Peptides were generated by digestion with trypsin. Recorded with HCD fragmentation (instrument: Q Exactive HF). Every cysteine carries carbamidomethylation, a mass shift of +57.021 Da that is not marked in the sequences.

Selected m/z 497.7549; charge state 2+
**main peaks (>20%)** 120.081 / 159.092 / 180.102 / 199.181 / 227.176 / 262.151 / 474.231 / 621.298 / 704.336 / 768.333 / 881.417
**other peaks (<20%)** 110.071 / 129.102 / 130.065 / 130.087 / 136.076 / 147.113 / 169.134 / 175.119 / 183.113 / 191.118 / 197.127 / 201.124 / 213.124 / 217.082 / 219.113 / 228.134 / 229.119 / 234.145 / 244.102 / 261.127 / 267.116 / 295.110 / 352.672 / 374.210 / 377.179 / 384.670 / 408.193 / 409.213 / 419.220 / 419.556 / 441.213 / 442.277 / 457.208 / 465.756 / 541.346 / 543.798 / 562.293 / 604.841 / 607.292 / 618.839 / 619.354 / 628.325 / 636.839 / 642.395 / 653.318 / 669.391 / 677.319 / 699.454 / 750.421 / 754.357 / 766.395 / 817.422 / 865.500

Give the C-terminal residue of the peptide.
Residue: arginine (R).

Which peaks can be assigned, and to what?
{"120.081": "imm F", "175.119": "y1", "199.181": "a2", "227.176": "b2", "261.127": "internal LM[Oxidation]", "262.151": "y2", "267.116": "internal M[Oxidation]F-CO", "295.110": "internal M[Oxidation]F", "352.672": "y6-CH4SO²⁺", "374.210": "b3", "377.179": "y3", "384.670": "y6²⁺", "408.193": "internal LM[Oxidation]F", "409.213": "y7-CH4SO²⁺", "441.213": "y7²⁺", "457.208": "y4-NH3", "465.756": "parent-CH4SO²⁺", "474.231": "y4", "621.298": "y5", "704.336": "y6-CH4SO", "768.333": "y6", "817.422": "y7-CH4SO", "881.417": "y7"}

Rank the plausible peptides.
  ILM[Oxidation]FPDSR - confident

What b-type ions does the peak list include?
b2 and b3.

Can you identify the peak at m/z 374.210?
At m/z 374.210 the ion is b3, which denotes the first 3 residues (ILM), charge 1+.

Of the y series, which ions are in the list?
y1, y2, y3, y4, y5, y6 and y7.

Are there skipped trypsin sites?
Zero missed sites.